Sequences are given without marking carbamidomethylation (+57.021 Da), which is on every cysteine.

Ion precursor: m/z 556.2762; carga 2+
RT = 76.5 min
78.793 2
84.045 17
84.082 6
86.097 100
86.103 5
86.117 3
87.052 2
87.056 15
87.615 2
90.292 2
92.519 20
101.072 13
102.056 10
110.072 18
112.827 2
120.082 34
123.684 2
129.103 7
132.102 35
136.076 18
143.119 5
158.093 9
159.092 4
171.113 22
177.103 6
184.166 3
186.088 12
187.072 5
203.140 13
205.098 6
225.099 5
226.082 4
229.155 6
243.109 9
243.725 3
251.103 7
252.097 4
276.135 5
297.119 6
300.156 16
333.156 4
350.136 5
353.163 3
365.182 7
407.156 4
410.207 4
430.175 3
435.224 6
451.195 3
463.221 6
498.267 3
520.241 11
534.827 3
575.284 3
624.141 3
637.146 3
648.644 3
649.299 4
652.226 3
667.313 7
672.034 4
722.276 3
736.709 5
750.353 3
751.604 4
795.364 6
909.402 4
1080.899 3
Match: LGEYGFQNAL, probability 0.50; LGEYGFQNAI, probability 0.50
Mass alone cannot separate the I and L versions.
Measured neutral mass: 1110.538 Da
Ion assignments (best match): {"86.097": "imm(L/I)", "132.102": "y1", "120.082": "imm(F)", "171.113": "b2", "136.076": "imm(Y)", "84.045": "imm(E-H2O)", "300.156": "b3", "87.056": "imm(N)", "203.140": "y2", "101.072": "imm(Q)", "186.088": "int(NA)", "520.241": "b5", "102.056": "imm(E)", "158.093": "int(NA-CO)", "243.109": "int(QN)", "667.313": "b6", "177.103": "int(GF-CO)", "795.364": "b7", "435.224": "a4", "205.098": "int(GF)", "463.221": "b4", "143.119": "a2", "187.072": "int(GE)", "276.135": "int(FQ)", "350.136": "int(GEY)", "909.402": "b8", "649.299": "b6-H2O", "333.156": "int(GFQ)", "407.156": "int(GEYG)", "575.284": "y5-NH3"}

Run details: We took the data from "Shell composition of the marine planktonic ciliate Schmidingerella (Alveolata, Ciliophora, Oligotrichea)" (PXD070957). Conditions of this sample: organism: Schmidingerella; strain: SPMC 176; material: shells; medium: artificial seawater with f/2 medium, fed Heterocapsa triquetra and Isochrysis galbana; extract: proteinase K then trypsin digest. The digesting enzyme was trypsin. Fragmentation by HCD; spectra measured on Q Exactive.